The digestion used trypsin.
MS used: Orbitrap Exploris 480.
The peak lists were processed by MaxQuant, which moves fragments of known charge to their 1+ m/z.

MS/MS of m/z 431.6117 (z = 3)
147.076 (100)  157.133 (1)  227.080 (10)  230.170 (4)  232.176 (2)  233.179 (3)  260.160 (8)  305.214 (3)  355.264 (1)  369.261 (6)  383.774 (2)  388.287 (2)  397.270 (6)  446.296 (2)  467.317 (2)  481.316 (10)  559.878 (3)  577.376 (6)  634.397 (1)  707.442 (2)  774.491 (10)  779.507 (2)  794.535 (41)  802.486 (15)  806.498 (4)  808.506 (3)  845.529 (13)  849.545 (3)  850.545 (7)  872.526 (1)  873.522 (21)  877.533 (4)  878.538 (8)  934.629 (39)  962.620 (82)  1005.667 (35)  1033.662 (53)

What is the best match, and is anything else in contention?
[TMTpro]-K[TMTpro]GPAAIQ (98%)

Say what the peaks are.
- y1, 147.076
- y2, 260.160
- cleaved tag, 305.214
- b1++, 369.261
- b3++, 446.296
- b2, 794.535
- a4, 934.629
- b4, 962.620
- a5, 1005.667
- b5, 1033.662

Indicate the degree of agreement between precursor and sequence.
Computed m/z 431.6109, giving +1.8 ppm error.

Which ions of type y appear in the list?
y1 and y2.

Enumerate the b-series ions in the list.
b1, b2, b3, b4 and b5.

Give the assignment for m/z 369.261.
m/z 369.261 is due to b1++, that is, the first residue (K), charge 2+.